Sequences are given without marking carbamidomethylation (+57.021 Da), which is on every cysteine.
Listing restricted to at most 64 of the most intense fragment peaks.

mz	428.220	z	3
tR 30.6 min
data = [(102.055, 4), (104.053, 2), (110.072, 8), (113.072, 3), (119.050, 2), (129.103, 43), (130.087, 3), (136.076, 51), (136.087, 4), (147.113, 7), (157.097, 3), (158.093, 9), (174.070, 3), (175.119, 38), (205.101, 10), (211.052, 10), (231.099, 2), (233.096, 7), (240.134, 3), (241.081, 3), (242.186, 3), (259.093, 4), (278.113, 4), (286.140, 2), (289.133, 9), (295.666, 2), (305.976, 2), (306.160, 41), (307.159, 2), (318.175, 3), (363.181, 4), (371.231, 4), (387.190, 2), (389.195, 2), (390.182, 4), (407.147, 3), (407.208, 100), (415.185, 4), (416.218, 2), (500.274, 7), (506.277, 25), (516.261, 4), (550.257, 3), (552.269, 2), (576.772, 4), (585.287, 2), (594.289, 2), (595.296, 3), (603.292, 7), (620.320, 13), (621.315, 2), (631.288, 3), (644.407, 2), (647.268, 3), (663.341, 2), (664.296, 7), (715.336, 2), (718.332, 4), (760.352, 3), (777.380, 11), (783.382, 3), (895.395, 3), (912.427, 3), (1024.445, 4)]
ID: IKEEYNVTMR
Confidence: almost certain, 99%
PTMs: none | Formula: C55H91N15O18S | Calculated mass: 1281.6387 Da | Explained intensity: 72% | Protein match: NAD-specific glutamate dehydrogenase (gluD, P27346) | Residues: 391-400 | Measured neutral mass: 1281.638 Da
Peak identities:
102.055,imm(E)
104.053,imm(M)
136.076,imm(Y)
158.093,y1-NH3
175.119,y1
205.101,int(TM-CO)
231.099,int(EE-CO)
233.096,int(TM)
241.081,int(EE-H2O)
242.186,b2
259.093,int(EE)
278.113,int(YN)
289.133,y2-NH3
306.160,y2
371.231,b3
387.190,int(KEE)
389.195,b6++
390.182,y3-NH3
407.208,y3
500.274,b4
506.277,y4
576.772,y9-NH3++
585.287,y9++
603.292,y5-NH3
620.320,y5
663.341,b5
760.352,b6-NH3
777.380,b6
783.382,y6
895.395,y7-NH3
912.427,y7
1024.445,y8-NH3

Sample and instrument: The sample was sourced from Clostridioides difficile 630. Conditions of this sample: strain: 630; material: spores; extract: total spore proteins, urea 8 M. Digestion: trypsin. Recorded with HCD fragmentation (instrument: Q Exactive HF).